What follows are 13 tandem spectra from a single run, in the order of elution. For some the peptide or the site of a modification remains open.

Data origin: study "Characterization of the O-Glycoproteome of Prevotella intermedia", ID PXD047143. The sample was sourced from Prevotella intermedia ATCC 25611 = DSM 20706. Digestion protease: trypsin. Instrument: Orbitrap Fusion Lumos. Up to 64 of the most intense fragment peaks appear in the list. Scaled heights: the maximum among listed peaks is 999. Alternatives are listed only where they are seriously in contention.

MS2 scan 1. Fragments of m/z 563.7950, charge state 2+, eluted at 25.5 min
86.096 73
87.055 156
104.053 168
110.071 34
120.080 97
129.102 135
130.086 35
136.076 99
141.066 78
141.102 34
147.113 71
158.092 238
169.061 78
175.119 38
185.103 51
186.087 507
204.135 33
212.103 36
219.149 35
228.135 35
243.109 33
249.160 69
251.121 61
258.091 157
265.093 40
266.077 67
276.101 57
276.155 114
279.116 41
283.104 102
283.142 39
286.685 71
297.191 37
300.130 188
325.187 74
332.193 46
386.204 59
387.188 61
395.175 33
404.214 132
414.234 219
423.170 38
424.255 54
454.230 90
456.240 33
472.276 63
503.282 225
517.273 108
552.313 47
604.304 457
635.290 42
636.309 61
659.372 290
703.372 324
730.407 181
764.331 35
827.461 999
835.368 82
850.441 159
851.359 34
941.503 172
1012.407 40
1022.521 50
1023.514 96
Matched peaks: nothing assigned
Matches: unidentified

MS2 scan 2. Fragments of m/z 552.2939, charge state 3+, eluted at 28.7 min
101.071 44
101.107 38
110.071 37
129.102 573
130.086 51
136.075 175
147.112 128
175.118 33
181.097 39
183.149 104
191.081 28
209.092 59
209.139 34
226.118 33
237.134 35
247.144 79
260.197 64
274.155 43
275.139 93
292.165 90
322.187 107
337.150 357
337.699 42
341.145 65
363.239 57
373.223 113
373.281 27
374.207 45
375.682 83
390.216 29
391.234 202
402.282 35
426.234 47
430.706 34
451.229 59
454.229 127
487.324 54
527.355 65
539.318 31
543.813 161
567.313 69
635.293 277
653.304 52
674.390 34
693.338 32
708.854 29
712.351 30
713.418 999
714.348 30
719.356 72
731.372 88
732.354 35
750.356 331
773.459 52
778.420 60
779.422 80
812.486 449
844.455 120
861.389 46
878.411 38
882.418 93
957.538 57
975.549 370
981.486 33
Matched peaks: 101.107 is a1 | 129.102 is y1-H2O | 130.086 is y1-NH3 | 136.075 is Imm-Y | 147.112 is y1 | 337.699 is b6++ | 527.355 is b5 | 674.390 is b6 | 719.356 is y6 | 773.459 is b7 | 882.418 is y7 | 981.486 is y8
Matches:
* KLSVVM(+15.99)VYEE(+14.02)DGKK [doubtful, 15%]
* KLSVVM(+15.99)VYE(+14.02)EDGKK [doubtful, 15%]
The doubt is over which residue is modified.

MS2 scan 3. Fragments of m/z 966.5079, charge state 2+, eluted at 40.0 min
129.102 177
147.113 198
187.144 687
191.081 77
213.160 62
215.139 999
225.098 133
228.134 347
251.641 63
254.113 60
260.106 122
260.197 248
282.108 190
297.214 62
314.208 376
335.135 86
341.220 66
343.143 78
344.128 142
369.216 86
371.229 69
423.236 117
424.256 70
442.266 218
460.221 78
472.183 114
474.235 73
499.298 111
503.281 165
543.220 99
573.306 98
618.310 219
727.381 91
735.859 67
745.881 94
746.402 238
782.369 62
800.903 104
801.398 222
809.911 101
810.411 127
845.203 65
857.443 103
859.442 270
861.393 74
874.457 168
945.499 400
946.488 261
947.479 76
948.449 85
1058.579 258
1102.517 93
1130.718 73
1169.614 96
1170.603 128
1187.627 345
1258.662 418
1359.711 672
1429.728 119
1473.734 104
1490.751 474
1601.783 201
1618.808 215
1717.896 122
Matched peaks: 129.102 is y1-H2O | 147.113 is y1 | 187.144 is a2 | 213.160 is internal-LV | 215.139 is b2 | 228.134 is internal-VQ | 260.106 is internal-QM | 260.197 is y2 | 314.208 is b3 | 341.220 is internal-LVQ | 371.229 is y3-H2O | 424.256 is b4-H2O | 442.266 is b4 | 460.221 is internal-VQMT | 503.281 is y4 | 573.306 is b5 | 618.310 is y5 | 727.381 is b7-H2O | 745.881 is y13++ | 746.402 is y6 | 800.903 is y14-H2O++ | 801.398 is y14-NH3++ | 809.911 is y14++ | 810.411 is y14++ isotope | 857.443 is y7-NH3 | 859.442 is y15++ | 874.457 is y7 | 945.499 is y8 | 1058.579 is y9 | 1169.614 is y10-H2O | 1170.603 is y10-NH3 | 1187.627 is y10 | 1258.662 is y11 | 1359.711 is y12 | 1429.728 is b13 | 1473.734 is y13-NH3 | 1490.751 is y13 | 1601.783 is y14-NH3 | 1618.808 is y14
Matches:
* TLVQMTAQ(+0.98)LAQKDNELK [confident, 99%]
Modified residues: deamidation on Q8; Share of listed intensity explained: 79%; Backbone bonds with an ion: 14 of 16

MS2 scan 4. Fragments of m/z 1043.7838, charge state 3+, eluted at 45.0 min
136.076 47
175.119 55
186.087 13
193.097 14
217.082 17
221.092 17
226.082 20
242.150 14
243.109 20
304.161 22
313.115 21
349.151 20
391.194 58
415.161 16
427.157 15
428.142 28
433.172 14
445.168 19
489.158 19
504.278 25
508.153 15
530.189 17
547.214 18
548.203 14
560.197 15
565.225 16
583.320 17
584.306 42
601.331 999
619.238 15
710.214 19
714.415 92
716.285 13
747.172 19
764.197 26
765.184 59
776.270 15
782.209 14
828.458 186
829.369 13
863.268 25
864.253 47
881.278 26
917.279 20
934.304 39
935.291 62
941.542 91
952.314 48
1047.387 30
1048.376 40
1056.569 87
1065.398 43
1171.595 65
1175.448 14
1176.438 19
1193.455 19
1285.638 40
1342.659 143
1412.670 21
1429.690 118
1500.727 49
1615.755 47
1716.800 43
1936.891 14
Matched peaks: 136.076 is Imm-Y | 175.119 is y1 | 186.087 is internal-QG | 193.097 is internal-GY-CO | 217.082 is internal-TD | 221.092 is internal-GY | 226.082 is b2-NH3 | 242.150 is internal-IQ | 243.109 is b2 | 304.161 is y2 | 313.115 is b3-NH3 | 349.151 is internal-QGY | 391.194 is y3 | 427.157 is b4-H2O | 428.142 is b4-NH3 | 445.168 is b4 | 504.278 is y4 | 508.153 is internal-C(+119.00)DVA | 583.320 is y5-H2O | 584.306 is y5-NH3 | 601.331 is y5 | 714.415 is y6 | 764.197 is b6-H2O | 765.184 is b6-NH3 | 782.209 is b6 | 828.458 is y7 | 863.268 is b7-H2O | 864.253 is b7-NH3 | 881.278 is b7 | 934.304 is b8-H2O | 935.291 is b8-NH3 | 941.542 is y8 | 952.314 is b8 | 1047.387 is b9-H2O | 1048.376 is b9-NH3 | 1056.569 is y9 | 1065.398 is b9 | 1171.595 is y10 | 1175.448 is b10-H2O | 1176.438 is b10-NH3 | 1193.455 is b10 | 1285.638 is y11 | 1342.659 is y12 | 1412.670 is y13-NH3 | 1429.690 is y13 | 1500.727 is y14 | 1615.755 is y15 | 1716.800 is y16 | 1936.891 is y18
Matches:
* QNSDC(+119.00)DVAIQGYTDASGNDDINIPLSER [fairly confident, 90%]
Modified residues: cysteinylation on C5; Share of listed intensity explained: 93%; Backbone bonds with an ion: 23 of 27

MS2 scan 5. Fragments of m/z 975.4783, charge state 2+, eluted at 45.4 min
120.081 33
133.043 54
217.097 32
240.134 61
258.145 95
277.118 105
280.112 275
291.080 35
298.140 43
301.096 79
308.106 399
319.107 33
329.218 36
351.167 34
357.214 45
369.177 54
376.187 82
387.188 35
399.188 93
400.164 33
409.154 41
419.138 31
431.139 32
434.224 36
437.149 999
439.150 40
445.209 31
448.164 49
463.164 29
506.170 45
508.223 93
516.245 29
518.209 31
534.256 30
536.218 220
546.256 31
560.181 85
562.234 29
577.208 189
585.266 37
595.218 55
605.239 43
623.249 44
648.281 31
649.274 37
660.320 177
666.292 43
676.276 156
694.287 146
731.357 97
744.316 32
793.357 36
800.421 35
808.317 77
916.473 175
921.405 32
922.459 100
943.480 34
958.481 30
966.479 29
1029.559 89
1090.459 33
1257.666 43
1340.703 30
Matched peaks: 120.081 is Imm-F | 258.145 is y2-H2O | 298.140 is internal-APE | 399.188 is b3 | 434.224 is y4 | 546.256 is b4 | 660.320 is y6 | 731.357 is y7 | 744.316 is b6-CH4SO | 808.317 is b6 | 916.473 is y9 | 921.405 is b7 | 943.480 is p-CH4SO++ | 966.479 is p-H2O++ | 1029.559 is y10 | 1257.666 is y12 | 1340.703 is y13-CH4SO
Matches:
* (+42.01)-LDQFM(+15.99)DLIGKAPESAEK [fairly confident, 90%]
Modified residues: acetylation on the N-terminus and oxidation on M5; Share of listed intensity explained: 21%; Backbone bonds with an ion: 9 of 16

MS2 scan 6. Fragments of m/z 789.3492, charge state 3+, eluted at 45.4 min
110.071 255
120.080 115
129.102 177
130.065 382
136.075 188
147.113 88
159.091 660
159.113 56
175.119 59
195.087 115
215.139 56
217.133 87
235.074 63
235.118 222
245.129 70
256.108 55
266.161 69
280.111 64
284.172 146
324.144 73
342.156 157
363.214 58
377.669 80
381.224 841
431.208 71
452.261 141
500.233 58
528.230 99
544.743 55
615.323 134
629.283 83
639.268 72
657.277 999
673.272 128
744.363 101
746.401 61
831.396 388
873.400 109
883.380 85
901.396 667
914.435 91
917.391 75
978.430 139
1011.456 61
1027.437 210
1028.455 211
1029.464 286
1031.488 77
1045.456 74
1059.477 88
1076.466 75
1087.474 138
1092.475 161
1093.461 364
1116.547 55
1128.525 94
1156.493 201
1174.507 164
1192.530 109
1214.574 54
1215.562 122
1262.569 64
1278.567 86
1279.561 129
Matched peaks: 110.071 is Imm-H | 120.080 is Imm-F | 129.102 is y1-H2O | 136.075 is Imm-Y | 147.113 is y1 | 159.091 is Imm-W | 195.087 is b2 | 217.133 is internal-PF-CO | 235.074 is internal-M(+15.99)S | 235.118 is internal-PH | 245.129 is internal-PF | 266.161 is y2-H2O | 284.172 is y2 | 324.144 is b3-H2O | 342.156 is b3 | 363.214 is y3-H2O | 377.669 is b6++ | 381.224 is y3 | 431.208 is internal-PFW | 452.261 is y4 | 528.230 is b4 | 615.323 is y5 | 629.283 is a5 | 639.268 is b5-H2O | 657.277 is b5 | 744.363 is y6 | 831.396 is y7 | 873.400 is a7 | 883.380 is b7-H2O | 901.396 is b7 | 914.435 is y8-CH4SO | 978.430 is y8 | 1029.464 is y9-CH4SO | 1059.477 is a8 | 1087.474 is b8 | 1093.461 is y9 | 1128.525 is y10-CH4SO | 1156.493 is b9-H2O | 1174.507 is b9 | 1192.530 is y10 | 1215.562 is y11-CH4SO | 1279.561 is y11
Matches:
* HGFWEPFWSVN(+0.98)M(+15.99)SEYAPHK [fairly confident, 95%]
Modified residues: deamidation on N11 and oxidation on M12; Share of listed intensity explained: 79%; Backbone bonds with an ion: 17 of 18

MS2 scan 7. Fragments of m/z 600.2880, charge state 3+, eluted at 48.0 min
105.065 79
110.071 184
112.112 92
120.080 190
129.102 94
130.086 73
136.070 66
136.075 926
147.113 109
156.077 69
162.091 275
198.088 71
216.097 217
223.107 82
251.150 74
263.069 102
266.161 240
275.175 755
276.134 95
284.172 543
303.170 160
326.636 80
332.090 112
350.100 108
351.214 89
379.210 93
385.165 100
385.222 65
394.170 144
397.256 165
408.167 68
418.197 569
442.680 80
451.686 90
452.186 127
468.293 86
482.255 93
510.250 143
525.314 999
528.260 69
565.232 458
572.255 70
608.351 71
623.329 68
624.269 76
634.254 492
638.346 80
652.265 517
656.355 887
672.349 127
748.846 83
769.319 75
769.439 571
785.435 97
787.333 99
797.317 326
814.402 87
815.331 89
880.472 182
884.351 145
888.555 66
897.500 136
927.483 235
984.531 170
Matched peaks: 110.071 is Imm-H | 112.112 is a1 | 129.102 is y1-H2O | 130.086 is y1-NH3 | 136.075 is Imm-Y | 147.113 is y1 | 198.088 is internal-SQ-H2O | 216.097 is internal-SQ | 251.150 is internal-LH | 263.069 is internal-DM(+15.99) | 266.161 is y2-H2O | 275.175 is a2 | 284.172 is y2 | 303.170 is b2 | 332.090 is internal-DM(+15.99)S-H2O | 350.100 is internal-DM(+15.99)S | 379.210 is internal-GALH | 385.222 is y7++ | 397.256 is y3 | 418.197 is b3 | 468.293 is y4 | 525.314 is y5 | 565.232 is b4 | 624.269 is a5 | 634.254 is b5-H2O | 652.265 is b5 | 656.355 is y6 | 748.846 is y13++ | 769.439 is y7 | 787.333 is a6 | 797.317 is b6-H2O | 815.331 is b6 | 880.472 is y8-NH3 | 884.351 is b7-H2O | 897.500 is y8 | 984.531 is y9
Matches:
* (+26.02)-LYDM(+15.99)SYSQLMGALHK [fairly confident, 90%]
Modified residues: an acetaldehyde adduct on the N-terminus and oxidation on M4; Share of listed intensity explained: 78%; Backbone bonds with an ion: 13 of 14; Taxon: Prevotella intermedia

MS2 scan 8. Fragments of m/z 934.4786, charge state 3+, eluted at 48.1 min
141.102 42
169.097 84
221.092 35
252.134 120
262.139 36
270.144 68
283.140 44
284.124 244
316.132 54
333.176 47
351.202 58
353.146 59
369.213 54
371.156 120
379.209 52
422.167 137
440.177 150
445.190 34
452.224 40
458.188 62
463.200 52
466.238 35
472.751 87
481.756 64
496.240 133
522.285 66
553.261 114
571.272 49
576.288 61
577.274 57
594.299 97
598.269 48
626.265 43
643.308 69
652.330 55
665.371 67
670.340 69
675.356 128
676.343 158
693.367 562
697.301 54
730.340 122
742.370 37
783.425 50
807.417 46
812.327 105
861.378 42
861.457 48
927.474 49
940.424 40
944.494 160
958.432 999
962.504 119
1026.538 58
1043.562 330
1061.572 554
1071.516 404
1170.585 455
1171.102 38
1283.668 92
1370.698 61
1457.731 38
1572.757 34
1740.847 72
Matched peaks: 141.102 is internal-PA-CO | 169.097 is internal-PA | 252.134 is internal-PAT-H2O | 262.139 is y2 | 270.144 is internal-PAT | 284.124 is internal-PAN(+0.98) | 316.132 is internal-PMS | 333.176 is y3 | 369.213 is internal-VPAT | 371.156 is internal-PAN(+0.98)S | 379.209 is b3 | 452.224 is internal-HSQV | 458.188 is internal-PAN(+0.98)SS | 463.200 is internal-PMSF | 466.238 is b4 | 472.751 is b9-H2O++ | 481.756 is b9++ | 496.240 is y4 | 522.285 is b10-H2O++ | 571.272 is internal-PAN(+0.98)SSI | 576.288 is b5-H2O | 577.274 is b5-NH3 | 594.299 is b5 | 626.265 is internal-PMSFY | 643.308 is y5 | 665.371 is a6 | 675.356 is b6-H2O | 676.343 is b6-NH3 | 693.367 is b6 | 697.301 is internal-PMSFYA | 730.340 is y6 | 807.417 is b16-H2O++ | 861.378 is y7 | 861.457 is b8 | 940.424 is y8-H2O | 944.494 is b9-H2O | 958.432 is y8 | 962.504 is b9 | 1043.562 is b10-H2O | 1061.572 is b10 | 1071.516 is y9 | 1170.585 is y10 | 1283.668 is y11 | 1370.698 is y12 | 1457.731 is y13 | 1572.757 is y14 | 1740.847 is y16
Matches:
* QLHSQVPATVPAN(+0.98)SSIVLPMSFYADK [confident, 98%]
Modified residues: deamidation on N13; Share of listed intensity explained: 85%; Backbone bonds with an ion: 20 of 25

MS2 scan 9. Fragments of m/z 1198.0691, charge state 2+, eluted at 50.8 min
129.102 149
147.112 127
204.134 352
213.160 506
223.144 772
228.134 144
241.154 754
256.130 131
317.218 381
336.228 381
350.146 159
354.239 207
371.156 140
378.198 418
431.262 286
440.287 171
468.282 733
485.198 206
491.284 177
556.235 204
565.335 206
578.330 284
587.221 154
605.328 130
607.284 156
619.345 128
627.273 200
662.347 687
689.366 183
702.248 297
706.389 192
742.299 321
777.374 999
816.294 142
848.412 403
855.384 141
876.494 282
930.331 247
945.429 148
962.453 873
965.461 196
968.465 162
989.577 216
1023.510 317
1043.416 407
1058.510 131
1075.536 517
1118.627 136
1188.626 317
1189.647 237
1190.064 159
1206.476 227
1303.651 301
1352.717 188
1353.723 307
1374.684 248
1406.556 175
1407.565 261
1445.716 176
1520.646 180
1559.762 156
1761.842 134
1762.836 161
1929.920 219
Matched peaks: 129.102 is y1-H2O | 147.112 is y1 | 204.134 is y2 | 317.218 is y3 | 431.262 is y4 | 578.330 is y5 | 587.221 is b5 | 689.366 is y6-NH3 | 702.248 is b6 | 706.389 is y6 | 816.294 is b7 | 876.494 is y8 | 930.331 is b8 | 989.577 is y9 | 1043.416 is b9 | 1118.627 is y10 | 1189.647 is y11 | 1206.476 is b10 | 1352.717 is y12 | 1353.723 is y12 isotope | 1406.556 is b12 | 1407.565 is b12 isotope
Matches:
* GW(+3.99)DSHDNNLYAELGLQFNLGK [fairly confident, 85%]
Modified residues: oxidation to kynurenine on W2; Share of listed intensity explained: 29%; Backbone bonds with an ion: 15 of 20

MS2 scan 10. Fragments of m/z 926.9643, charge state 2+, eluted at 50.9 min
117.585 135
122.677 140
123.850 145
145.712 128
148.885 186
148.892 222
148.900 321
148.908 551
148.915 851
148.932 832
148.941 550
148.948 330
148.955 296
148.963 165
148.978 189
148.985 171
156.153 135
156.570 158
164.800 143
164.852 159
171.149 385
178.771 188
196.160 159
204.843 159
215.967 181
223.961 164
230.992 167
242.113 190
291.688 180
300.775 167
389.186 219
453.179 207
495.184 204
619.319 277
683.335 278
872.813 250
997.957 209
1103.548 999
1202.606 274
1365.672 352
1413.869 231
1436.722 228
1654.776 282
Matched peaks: 171.149 is a2 | 389.186 is internal-VSMA | 453.179 is internal-SMAY | 619.319 is y4 | 683.335 is y11++ | 1103.548 is y9 | 1202.606 is y10 | 1365.672 is y11 | 1436.722 is y12 | 1654.776 is y14
Matches:
* VVSMAYVGNVVDLW(+15.99)ER [doubtful, 35%]

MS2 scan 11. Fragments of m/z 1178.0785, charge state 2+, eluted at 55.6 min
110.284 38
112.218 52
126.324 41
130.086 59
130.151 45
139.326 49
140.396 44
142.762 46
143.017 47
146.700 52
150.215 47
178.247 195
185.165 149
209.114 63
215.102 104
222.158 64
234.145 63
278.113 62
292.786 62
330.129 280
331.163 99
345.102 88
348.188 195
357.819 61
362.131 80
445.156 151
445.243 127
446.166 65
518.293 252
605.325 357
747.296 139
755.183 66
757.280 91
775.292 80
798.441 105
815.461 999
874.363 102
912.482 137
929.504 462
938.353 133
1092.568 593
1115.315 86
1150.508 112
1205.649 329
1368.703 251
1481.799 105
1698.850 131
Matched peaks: nothing assigned
Matches: no reliable match

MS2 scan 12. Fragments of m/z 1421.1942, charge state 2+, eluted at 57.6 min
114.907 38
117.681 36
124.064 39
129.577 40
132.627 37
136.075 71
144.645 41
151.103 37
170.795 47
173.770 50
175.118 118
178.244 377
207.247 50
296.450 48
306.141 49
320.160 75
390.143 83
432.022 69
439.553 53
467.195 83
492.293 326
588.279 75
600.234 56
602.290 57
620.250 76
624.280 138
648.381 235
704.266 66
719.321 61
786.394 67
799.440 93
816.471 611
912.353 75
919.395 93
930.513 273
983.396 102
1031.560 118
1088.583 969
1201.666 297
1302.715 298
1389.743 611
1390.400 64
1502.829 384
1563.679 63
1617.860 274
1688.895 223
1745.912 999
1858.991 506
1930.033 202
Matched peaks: nothing assigned
Matches: unidentified

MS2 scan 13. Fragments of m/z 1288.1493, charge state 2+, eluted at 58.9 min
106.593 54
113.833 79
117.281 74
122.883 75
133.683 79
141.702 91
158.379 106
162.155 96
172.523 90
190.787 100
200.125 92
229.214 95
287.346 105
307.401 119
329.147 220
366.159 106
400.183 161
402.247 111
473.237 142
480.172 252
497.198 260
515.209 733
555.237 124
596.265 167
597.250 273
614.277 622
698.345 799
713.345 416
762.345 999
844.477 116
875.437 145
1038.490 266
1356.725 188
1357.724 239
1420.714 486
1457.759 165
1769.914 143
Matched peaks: 329.147 is b3 | 400.183 is b4 | 473.237 is y5-CH4SO | 497.198 is b5-H2O | 515.209 is b5 | 596.265 is b6-H2O | 597.250 is b6-NH3 | 614.277 is b6 | 698.345 is y7-CH4SO | 713.345 is b7 | 762.345 is y7 | 875.437 is y8 | 1038.490 is y9 | 1420.714 is y13 | 1457.759 is y14-CH4SO
Matches:
* (+42.01)-QSAADVVLDITPTAIYLPQM(+15.99)GGEK [tentative, 40%]